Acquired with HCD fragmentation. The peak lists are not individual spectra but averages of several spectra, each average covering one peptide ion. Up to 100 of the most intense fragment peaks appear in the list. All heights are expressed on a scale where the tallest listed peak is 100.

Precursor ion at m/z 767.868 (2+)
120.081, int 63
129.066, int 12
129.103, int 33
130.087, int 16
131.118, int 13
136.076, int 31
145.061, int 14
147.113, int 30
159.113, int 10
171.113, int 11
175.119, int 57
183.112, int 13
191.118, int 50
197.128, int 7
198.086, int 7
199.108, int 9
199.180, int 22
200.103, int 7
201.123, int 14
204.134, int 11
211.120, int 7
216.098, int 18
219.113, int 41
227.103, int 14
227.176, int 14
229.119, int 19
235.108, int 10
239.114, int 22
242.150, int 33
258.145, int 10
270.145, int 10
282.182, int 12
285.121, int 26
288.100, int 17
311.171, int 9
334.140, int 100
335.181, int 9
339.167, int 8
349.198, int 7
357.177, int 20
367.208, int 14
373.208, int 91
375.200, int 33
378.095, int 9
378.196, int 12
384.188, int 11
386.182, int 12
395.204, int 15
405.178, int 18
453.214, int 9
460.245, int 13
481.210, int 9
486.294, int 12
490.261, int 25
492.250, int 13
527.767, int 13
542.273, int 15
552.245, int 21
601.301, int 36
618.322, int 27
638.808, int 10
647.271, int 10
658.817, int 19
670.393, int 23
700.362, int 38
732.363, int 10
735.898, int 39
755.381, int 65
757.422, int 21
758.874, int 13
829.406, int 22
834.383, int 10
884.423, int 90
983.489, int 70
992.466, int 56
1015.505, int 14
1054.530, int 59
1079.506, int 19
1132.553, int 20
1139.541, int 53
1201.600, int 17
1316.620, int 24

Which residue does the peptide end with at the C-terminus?
Arginine [R].

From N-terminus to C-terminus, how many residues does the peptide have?
Peptide length = 13 residues.

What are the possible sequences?
AFDFAVEHQSVER, probability 99%

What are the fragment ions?
120.081 [imm(F)] | 171.113 [int. AV] | 175.119 [y1] | 191.118 [a2] | 198.086 [int. QS-H2O] | 201.123 [int. VE-CO] | 216.098 [int. QS] | 219.113 [b2] | 229.119 [int. VE] | 334.140 [b3] | 378.196 [y6(2+)] | 453.214 [a4] | 481.210 [b4] | 490.261 [y4] | 492.250 [y8(2+)] | 527.767 [y9(2+)] | 552.245 [b5] | 601.301 [y10(2+)] | 618.322 [y5] | 658.817 [y11(2+)] | 755.381 [y6] | 884.423 [y7] | 983.489 [y8] | 1054.530 [y9] | 1201.600 [y10] | 1316.620 [y11]

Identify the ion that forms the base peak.
m/z 334.140, ion b3, the first 3 residues (AFD), charge 1+.

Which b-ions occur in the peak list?
b2, b3, b4 and b5.

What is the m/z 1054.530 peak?
The signal at m/z 1054.530 is annotated y9: the last 9 residues (AVEHQSVER), charge 1+.

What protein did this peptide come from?
ATP synthase subunit delta (atpH, P0ABA4), residues 15 to 27.